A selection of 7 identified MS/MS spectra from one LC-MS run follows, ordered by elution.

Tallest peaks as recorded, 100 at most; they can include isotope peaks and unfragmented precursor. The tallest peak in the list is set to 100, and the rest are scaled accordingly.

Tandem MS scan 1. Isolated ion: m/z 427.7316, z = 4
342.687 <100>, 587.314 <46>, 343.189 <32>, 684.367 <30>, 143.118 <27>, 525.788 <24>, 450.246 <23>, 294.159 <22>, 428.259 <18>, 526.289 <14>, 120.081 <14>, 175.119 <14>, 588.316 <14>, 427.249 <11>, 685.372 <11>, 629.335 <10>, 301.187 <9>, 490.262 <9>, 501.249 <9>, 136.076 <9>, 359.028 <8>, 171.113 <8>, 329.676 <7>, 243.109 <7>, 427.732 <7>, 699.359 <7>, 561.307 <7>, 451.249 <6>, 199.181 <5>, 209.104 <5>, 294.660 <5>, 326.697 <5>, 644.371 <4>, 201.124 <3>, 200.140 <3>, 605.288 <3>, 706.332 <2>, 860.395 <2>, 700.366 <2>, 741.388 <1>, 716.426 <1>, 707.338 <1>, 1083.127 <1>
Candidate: RPRLEPVSDAHFQR - 90%
Fragment ions:
* 120.081 = imm. F
* 175.119 = y1
* 294.159 = y4++
* 294.660 = y4++ 13C
* 326.697 = b5++
* 329.676 = y5++
* 427.732 = precursor++++
* 450.246 = y3
* 451.249 = y3 13C
* 525.788 = b9++
* 526.289 = b9++ 13C
* 561.307 = b10++
* 587.314 = y4
* 588.316 = y4 13C
* 860.395 = y7

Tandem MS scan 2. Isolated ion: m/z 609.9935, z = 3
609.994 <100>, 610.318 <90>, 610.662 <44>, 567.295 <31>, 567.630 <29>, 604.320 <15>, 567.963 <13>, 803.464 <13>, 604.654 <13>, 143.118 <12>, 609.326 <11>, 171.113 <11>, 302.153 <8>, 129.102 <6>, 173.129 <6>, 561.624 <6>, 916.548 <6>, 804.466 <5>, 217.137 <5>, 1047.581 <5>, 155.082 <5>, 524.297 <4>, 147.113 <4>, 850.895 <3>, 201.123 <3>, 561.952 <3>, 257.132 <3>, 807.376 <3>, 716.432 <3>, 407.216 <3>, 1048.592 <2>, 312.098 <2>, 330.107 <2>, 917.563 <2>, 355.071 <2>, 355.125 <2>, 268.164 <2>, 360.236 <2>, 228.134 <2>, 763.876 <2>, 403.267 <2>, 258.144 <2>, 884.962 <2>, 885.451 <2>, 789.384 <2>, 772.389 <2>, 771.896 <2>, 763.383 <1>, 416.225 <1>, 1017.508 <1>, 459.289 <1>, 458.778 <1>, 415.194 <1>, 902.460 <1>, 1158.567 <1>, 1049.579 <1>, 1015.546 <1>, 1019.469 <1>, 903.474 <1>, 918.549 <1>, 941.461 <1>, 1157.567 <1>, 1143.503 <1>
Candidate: REELERILEENNRK - 90%
Fragment ions:
* 129.102 = y1-H2O
* 147.113 = y1
* 407.216 = b6++
* 415.194 = b3
* 604.320 = precursor-NH3+++
* 604.654 = precursor-NH3+++ 13C
* 609.994 = precursor+++
* 763.383 = b12++
* 789.384 = y6
* 1015.546 = y8
Probable second peptide in the scan: AVMISAIEKQK (2+, m/z 609.35): b2 171.113, b3 302.153, y3 403.267, y6 716.432, y7 803.464, y8 916.548, y9 1047.581

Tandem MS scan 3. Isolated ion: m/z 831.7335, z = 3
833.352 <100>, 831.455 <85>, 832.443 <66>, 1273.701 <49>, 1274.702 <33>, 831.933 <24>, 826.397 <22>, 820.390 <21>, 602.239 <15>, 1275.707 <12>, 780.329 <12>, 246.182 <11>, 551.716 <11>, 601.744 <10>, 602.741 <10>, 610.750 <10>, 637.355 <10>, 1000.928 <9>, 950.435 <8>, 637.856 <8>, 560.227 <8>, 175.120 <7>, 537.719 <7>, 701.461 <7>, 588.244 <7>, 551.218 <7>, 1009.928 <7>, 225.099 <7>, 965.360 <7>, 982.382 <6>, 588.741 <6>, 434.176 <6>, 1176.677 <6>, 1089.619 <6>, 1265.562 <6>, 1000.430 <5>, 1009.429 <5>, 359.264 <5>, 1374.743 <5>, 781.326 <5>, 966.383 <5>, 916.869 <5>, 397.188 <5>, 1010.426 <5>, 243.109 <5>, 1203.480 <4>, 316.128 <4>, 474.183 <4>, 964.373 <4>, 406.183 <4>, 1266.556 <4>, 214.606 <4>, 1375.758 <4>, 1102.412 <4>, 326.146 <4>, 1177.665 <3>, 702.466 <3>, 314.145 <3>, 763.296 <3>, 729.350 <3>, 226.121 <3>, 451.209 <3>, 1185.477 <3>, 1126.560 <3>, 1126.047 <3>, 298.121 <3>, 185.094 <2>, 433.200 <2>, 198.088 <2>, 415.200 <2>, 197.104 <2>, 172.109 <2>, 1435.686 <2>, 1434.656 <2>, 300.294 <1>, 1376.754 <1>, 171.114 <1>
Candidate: QNAHVDDDSHTPSSSDVGVSVIVK - 90%
Fragment ions:
* 185.094 = int. PS
* 225.099 = b2-H2O
* 243.109 = b2
* 246.182 = y2
* 314.145 = b3
* 326.146 = int. SHT
* 359.264 = y3
* 433.200 = b4-H2O
* 434.176 = b4-NH3
* 451.209 = b4
* 474.183 = int. PSSSD
* 551.218 = b10-H2O++
* 551.716 = b10-NH3++
* 560.227 = b10++
* 601.744 = b11-H2O++
* 602.239 = b11-NH3++
* 602.741 = b11-NH3++ 13C
* 610.750 = b11++
* 637.355 = y13++
* 637.856 = y13++ 13C
* 701.461 = y7
* 702.466 = y7 13C
* 763.296 = b7-NH3
* 780.329 = b7
* 781.326 = b7 13C
* 916.869 = b18-NH3++
* 964.373 = b9-H2O
* 965.360 = b9-NH3
* 982.382 = b9
* 1009.429 = b20-H2O++
* 1009.928 = b20-NH3++
* 1010.426 = b20-NH3++ 13C
* 1089.619 = y11
* 1102.412 = b10-NH3
* 1126.047 = y22++
* 1203.480 = b11-NH3
* 1273.701 = y13
* 1274.702 = y13 13C
* 1275.707 = y13 13C2
* 1374.743 = y14

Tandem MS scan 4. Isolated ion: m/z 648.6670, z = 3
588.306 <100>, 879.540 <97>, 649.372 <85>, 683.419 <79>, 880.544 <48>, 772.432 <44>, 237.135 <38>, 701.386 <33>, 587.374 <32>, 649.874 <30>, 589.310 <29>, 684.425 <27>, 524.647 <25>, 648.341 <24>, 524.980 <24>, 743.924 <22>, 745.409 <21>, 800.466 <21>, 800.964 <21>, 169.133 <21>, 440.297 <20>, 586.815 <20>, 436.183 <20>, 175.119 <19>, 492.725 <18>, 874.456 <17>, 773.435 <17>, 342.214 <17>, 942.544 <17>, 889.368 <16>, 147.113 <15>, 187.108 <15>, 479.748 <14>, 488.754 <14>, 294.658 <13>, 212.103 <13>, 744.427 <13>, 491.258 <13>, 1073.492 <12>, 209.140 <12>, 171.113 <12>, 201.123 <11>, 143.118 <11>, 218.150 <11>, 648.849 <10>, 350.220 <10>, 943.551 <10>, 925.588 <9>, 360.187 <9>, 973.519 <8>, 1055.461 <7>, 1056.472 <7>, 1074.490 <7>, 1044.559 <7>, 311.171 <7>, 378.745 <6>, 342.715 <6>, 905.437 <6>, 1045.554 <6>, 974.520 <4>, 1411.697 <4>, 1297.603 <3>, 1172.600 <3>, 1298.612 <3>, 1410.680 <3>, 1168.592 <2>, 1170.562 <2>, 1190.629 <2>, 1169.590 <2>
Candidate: MPSESAAQSLAVALPSQTR - 90%
Fragment ions:
* 175.119 = y1
* 294.658 = y5++
* 491.258 = y4
* 588.306 = y5
* 589.310 = y5 13C
* 701.386 = y6
* 772.432 = y7
* 773.435 = y7 13C
* 889.368 = b9
* 942.544 = y9
* 943.551 = y9 13C
* 1073.492 = b11
* 1074.490 = b11 13C
Probable second peptide in the scan: HVMTLHVSALTQTQAVEGEIDLAK (4+, m/z 648.59): y1 147.113, y2 218.150, b2 237.135, y7 745.409, y8 874.456, y9 973.519, y10 1044.559, b11 1190.629

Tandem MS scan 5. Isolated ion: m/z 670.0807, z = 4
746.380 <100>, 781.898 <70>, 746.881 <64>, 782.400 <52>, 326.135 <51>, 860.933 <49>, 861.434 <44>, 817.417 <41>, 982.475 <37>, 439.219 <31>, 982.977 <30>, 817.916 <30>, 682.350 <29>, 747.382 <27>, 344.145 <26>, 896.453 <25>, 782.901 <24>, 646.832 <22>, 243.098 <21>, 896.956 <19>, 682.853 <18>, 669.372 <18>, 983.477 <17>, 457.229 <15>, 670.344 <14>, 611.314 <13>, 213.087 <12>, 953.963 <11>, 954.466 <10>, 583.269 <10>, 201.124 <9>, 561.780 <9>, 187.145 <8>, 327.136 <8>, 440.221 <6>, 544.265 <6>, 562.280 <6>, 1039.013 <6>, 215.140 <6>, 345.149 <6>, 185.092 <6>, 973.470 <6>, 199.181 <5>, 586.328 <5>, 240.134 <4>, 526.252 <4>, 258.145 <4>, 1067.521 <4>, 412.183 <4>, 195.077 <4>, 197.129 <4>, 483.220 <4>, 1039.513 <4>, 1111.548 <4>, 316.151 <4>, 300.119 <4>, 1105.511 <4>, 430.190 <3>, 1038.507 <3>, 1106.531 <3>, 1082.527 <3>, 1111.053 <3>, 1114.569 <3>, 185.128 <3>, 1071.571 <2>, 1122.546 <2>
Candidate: [+42.0106]-AETLSGLGDASAAGAAAVSSAASETGTRR - 99%
Fragment ions:
* 187.145 = int. TL-CO
* 197.129 = int. TL-H2O
* 201.124 = int. LS
* 215.140 = int. TL
* 240.134 = int. LSG-H2O
* 243.098 = b2
* 258.145 = int. LSG
* 316.151 = a3
* 326.135 = b3-H2O
* 327.136 = b3-H2O 13C
* 344.145 = b3
* 345.149 = b3 13C
* 439.219 = b4-H2O
* 440.221 = b4-H2O 13C
* 457.229 = b4
* 526.252 = b5-H2O
* 544.265 = b5
* 561.780 = y11++
* 562.280 = y11++ 13C
* 583.269 = b6-H2O
* 611.314 = y12++
* 646.832 = y13++
* 682.350 = y14++
* 682.853 = y14++ 13C
* 746.380 = y16++
* 746.881 = y16++ 13C
* 747.382 = y16++ 13C2
* 781.898 = y17++
* 782.400 = y17++ 13C
* 782.901 = y17++ 13C2
* 817.417 = y18++
* 817.916 = y18++ 13C
* 860.933 = y19++
* 861.434 = y19++ 13C
* 896.453 = y20++
* 896.956 = y20++ 13C
* 953.963 = y21++
* 954.466 = y21++ 13C
* 973.470 = y22-H2O++
* 982.475 = y22++
* 982.977 = y22++ 13C
* 983.477 = y22++ 13C2
* 1039.013 = y23++
* 1039.513 = y23++ 13C
* 1067.521 = y24++
* 1111.053 = y25++
* 1111.548 = y25++ 13C
* 1122.546 = y11

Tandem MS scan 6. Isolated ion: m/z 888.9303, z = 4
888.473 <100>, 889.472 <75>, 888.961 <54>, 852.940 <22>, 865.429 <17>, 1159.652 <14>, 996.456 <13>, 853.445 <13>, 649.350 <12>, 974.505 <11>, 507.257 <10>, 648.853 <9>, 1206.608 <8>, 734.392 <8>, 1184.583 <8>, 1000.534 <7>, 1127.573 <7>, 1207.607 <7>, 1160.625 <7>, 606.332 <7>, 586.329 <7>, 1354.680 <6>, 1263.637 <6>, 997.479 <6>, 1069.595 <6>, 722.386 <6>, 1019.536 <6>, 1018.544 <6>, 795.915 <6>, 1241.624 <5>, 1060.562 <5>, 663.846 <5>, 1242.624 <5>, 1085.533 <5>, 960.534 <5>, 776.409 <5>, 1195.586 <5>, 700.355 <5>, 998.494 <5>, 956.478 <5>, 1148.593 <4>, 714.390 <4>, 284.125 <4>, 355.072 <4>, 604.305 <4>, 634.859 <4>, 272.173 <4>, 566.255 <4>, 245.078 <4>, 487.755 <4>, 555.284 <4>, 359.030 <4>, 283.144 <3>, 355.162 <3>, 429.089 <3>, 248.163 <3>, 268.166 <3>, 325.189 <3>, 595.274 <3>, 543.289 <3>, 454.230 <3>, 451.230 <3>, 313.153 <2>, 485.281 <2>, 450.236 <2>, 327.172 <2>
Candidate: TPQDLTGKDGDLILAEYSEENGPLMMQVGMATK - 90%
Fragment ions:
* 248.163 = y2
* 268.166 = int. GPL
* 327.172 = b3
* 450.236 = y4
* 454.230 = int. PQDL
* 507.257 = y5
* 555.284 = b5
* 606.332 = y6
* 700.355 = int. PLMMQV
* 734.392 = y7
* 865.429 = y8
* 956.478 = b9
* 996.456 = y9
* 1206.608 = y11
* 1207.607 = y11 13C
* 1241.624 = b12
* 1242.624 = b12 13C
* 1263.637 = y12
* 1354.680 = b13

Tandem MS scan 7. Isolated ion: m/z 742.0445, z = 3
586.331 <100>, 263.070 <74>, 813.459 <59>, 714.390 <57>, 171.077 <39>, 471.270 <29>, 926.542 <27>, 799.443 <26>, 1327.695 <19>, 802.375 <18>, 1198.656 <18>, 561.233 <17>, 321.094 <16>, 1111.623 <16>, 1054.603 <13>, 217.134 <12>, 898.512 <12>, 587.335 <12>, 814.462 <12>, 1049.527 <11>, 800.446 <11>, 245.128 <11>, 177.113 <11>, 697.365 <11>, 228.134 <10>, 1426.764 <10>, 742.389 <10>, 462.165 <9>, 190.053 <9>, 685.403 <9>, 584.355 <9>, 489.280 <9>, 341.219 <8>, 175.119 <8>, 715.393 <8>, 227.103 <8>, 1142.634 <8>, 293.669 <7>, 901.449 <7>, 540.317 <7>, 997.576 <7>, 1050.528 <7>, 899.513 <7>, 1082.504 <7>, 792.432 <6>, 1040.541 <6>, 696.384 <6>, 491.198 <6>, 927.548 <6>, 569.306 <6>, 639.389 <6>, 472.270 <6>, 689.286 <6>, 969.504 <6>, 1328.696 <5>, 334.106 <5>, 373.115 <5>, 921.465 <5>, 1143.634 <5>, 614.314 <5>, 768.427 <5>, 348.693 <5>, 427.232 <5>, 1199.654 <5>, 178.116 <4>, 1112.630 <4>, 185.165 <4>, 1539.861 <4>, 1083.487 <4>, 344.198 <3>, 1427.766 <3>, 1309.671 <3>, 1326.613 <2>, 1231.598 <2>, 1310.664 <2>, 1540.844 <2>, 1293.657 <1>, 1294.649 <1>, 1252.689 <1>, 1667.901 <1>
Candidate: YGVQNFFPEPFVNTLPQAR - 90%
Fragment ions:
* 175.119 = y1
* 471.270 = y4
* 472.270 = y4 13C
* 584.355 = y5
* 685.403 = y6
* 799.443 = y7
* 800.446 = y7 13C
* 898.512 = y8
* 899.513 = y8 13C
* 1082.504 = b9
* 1142.634 = y10
* 1143.634 = y10 13C
* 1326.613 = b11

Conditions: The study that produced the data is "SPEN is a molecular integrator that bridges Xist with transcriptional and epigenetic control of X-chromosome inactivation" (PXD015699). Sample: Mus musculus. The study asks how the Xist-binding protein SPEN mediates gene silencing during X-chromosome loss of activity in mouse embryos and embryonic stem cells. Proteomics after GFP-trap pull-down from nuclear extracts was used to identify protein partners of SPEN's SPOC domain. Recorded for this sample: material: nuclear extract; extract: GFP-trap immunoprecipitate. Proteins were digested with trypsin. Recorded with HCD fragmentation (instrument: Q Exactive HF-X).